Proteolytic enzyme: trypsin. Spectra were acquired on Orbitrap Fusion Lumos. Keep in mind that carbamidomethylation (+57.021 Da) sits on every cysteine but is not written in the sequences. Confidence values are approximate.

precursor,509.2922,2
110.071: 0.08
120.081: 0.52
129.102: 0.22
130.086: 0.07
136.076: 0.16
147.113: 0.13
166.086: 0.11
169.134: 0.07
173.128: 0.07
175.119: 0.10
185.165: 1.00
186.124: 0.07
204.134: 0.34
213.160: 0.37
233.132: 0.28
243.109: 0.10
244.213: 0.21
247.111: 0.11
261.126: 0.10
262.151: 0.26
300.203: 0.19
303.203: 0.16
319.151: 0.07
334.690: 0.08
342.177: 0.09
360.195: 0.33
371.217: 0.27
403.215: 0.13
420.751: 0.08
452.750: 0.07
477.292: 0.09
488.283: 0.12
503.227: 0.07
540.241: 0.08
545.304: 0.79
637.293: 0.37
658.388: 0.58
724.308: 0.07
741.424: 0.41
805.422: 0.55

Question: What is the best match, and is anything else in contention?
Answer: LVM[+15.9949]LGGGAVGK (99%)

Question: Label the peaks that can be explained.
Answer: 129.102 = y_1-18, 130.086 = y_1-17, 147.113 = y_1, 185.165 = a_2, 186.124 = y_2-18, 204.134 = y_2, 213.160 = b_2, 233.132 = int M[+15.9949]L-28, 243.109 = int GGGA, 247.111 = int VM[+15.9949], 261.126 = int M[+15.9949]L, 303.203 = y_3, 360.195 = b_3, 371.217 = y_9-64(2+), 403.215 = y_9(2+), 420.751 = y_10-64(2+), 452.750 = y_10(2+), 477.292 = p-64(2+), 488.283 = y_6, 545.304 = y_7, 658.388 = y_8, 741.424 = y_9-64, 805.422 = y_9

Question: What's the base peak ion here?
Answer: m/z 185.165 is identified as a_2, representing the first 2 residues (LV), charge 1+, minus CO.

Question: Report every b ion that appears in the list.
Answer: b2 and b3.

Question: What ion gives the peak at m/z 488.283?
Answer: Peak m/z 488.283 -> y_6: the last 6 residues (GGAVGK), charge 1+.

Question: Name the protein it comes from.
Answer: small monomeric GTPase (EHI_137700, A0A8U0WNZ9), residues 8 to 18 (shared; other genes: 2).